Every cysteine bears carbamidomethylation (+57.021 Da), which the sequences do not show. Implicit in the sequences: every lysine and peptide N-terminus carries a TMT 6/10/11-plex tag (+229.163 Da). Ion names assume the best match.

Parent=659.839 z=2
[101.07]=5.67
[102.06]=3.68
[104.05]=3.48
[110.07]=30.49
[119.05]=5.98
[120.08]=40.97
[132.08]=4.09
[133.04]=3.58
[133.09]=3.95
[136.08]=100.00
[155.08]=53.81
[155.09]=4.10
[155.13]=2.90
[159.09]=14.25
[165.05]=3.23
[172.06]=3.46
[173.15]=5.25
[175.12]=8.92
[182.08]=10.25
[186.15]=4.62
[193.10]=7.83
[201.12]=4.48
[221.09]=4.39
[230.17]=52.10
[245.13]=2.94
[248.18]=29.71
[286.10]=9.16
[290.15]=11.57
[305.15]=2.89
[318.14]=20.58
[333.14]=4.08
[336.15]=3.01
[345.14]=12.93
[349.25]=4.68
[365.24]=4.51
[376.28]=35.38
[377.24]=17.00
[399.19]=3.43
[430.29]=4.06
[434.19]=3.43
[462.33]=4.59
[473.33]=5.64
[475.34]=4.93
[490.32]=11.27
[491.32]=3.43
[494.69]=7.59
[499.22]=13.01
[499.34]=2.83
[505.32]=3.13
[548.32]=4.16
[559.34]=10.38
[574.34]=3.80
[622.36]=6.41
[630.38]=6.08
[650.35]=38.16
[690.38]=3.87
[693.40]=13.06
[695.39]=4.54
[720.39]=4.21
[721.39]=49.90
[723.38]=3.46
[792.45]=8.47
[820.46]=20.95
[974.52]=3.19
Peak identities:
182.08	y1
345.14	y2
499.22	y4
377.24	b1
490.32	b2
650.35	b3
721.39	b4
820.46	b5
974.52	b7
349.25	a1
462.33	a2
622.36	a3
693.40	a4
155.08	int. PG
193.10	int. GY-CO
221.09	int. GY
318.14	int. PGY
120.08	F immonium
133.04	C(cam) immonium
136.08	Y immonium
230.17	cleaved tag
Top candidate: FICAVPGYY - 0.99
Cleavages seen: 7 of 8
Observed mass: 1317.663 Da

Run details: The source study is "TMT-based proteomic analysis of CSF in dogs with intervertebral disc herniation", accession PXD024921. This one is from Canis lupus familiaris. Recorded for this sample: material: cerebrospinal fluid; multiplexed groups: intervertebral disc herniation and healthy control, with pooled internal standard. Digestion: trypsin. Mass spectrometer used: Q Exactive Plus.